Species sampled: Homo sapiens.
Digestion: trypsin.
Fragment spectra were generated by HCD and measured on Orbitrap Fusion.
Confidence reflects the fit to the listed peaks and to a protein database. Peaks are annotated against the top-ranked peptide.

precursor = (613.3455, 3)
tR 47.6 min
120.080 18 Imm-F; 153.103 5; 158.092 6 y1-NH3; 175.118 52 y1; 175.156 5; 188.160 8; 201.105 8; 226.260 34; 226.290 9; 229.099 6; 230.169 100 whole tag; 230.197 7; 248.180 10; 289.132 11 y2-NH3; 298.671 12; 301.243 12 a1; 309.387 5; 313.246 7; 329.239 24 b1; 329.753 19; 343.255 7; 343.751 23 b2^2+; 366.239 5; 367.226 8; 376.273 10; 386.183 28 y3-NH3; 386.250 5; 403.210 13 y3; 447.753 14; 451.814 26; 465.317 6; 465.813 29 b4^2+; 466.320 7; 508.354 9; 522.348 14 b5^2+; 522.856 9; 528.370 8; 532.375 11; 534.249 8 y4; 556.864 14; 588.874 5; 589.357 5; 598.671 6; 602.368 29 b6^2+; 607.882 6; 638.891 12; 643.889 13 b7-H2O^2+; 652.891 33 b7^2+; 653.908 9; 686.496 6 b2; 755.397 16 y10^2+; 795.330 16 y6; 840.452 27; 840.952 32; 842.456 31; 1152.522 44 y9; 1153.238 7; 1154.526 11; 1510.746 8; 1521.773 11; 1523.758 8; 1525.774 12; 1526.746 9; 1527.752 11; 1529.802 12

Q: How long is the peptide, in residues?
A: 11 residues in total.

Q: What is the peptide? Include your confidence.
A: (+229.16)-VK(+229.16)PFIC(+57.02)TMPMR, high, 99%

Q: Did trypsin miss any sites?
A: There are none.

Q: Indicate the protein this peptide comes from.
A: Cilia- and flagella-associated protein 20 (CFAP20, Q9Y6A4), residues 114 to 124.